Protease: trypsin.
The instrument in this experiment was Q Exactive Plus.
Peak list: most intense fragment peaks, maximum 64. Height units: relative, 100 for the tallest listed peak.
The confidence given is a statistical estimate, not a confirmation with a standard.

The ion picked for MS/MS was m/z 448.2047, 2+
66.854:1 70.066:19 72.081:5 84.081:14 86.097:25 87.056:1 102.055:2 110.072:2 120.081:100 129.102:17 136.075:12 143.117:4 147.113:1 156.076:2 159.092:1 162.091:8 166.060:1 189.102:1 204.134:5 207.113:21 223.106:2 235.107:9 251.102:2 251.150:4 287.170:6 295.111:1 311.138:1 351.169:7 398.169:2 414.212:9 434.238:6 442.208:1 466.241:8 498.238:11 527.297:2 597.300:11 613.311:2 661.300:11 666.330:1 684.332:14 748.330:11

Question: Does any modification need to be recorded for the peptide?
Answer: Yes: oxidation on M5.

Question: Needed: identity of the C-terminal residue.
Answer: Lysine (K).

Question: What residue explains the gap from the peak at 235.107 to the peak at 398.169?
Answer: The separation is 163.062, consistent with tyrosine (Y) at residue mass 163.063.

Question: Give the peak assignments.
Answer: 84.081 imm K-NH3, 120.081 imm F, 129.102 y1-H2O, 136.075 imm Y, 147.113 y1, 204.134 y2, 207.113 a2, 223.106 int(SY-CO), 235.107 b2, 251.102 int(SY), 287.170 y3-CH4SO, 295.111 int(FM(+15.99)), 311.138 int(YF), 351.169 y3, 398.169 b3, 434.238 y4-CH4SO, 498.238 y4, 597.300 y5-CH4SO, 661.300 y5, 684.332 y6-CH4SO, 748.330 y6

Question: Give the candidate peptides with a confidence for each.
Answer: FSYFM(+15.99)GK
Estimated confidence: confident
Could also be: none

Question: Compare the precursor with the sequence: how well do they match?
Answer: Taking 448.2046 as the calculated m/z, the error equals +0.3 ppm.

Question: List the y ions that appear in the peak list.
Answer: y1, y2, y3, y4, y5 and y6.

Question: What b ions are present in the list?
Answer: b2 and b3.

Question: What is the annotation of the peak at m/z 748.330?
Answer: Peak at m/z 748.330, assigned y6: the last 6 residues (SYFMGK), charge 1+.